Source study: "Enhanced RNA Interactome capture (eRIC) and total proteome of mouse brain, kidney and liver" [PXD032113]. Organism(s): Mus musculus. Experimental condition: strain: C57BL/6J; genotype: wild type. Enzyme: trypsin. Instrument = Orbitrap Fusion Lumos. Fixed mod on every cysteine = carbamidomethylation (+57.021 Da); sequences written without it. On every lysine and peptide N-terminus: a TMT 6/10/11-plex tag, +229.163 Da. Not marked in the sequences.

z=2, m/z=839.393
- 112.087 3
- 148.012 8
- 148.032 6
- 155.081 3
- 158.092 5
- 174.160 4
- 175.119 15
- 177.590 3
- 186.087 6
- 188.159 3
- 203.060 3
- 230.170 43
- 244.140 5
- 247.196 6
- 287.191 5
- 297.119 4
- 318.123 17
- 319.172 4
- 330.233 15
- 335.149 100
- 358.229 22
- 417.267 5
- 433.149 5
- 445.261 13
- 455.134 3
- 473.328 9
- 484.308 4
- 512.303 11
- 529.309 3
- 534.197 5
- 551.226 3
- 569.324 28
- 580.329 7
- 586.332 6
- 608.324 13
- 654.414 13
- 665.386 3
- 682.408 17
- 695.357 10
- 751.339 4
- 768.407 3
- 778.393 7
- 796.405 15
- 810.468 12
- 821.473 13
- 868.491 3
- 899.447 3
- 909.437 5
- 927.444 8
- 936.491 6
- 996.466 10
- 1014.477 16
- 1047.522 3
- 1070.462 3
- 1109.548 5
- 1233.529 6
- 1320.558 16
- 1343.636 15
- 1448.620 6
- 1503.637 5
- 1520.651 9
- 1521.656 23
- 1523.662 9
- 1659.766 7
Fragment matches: 175.119 y1 +R, 335.149 y2 +C, 551.226 y4 +TD, 751.339 y6 +SI, 1070.462 y9 +STM, 1233.529 y10 +Y, 1320.558 y11 +S, 358.229 b1 +Q, 445.261 b2 +S, 608.324 b3 +Y, 695.357 b4 +S, 796.405 b5 +T, 927.444 b6 +M, 1014.477 b7 +S, 1343.636 b10 +ITD, 158.092 y1-NH3, 318.123 y2-NH3, 433.149 y3-NH3, 534.197 y4-NH3, 778.393 b5-H2O, 909.437 b6-H2O, 996.466 b7-H2O, 1109.548 b8-H2O, 330.233 a1, 417.267 a2, 580.329 a3, 768.407 a5, 899.447 a6, 112.087 imm(R-NH3), 230.170 cleaved tag
Peptide call: QSYSTMSITDCR
How sure: 99%
Modified residues: only the fixed ones; Calculated mass: 1676.7701 Da; Bond coverage: 10 of 11; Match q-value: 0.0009; From protein: Ribonuclease pancreatic (RNASE1, P61823); Organism: Bos taurus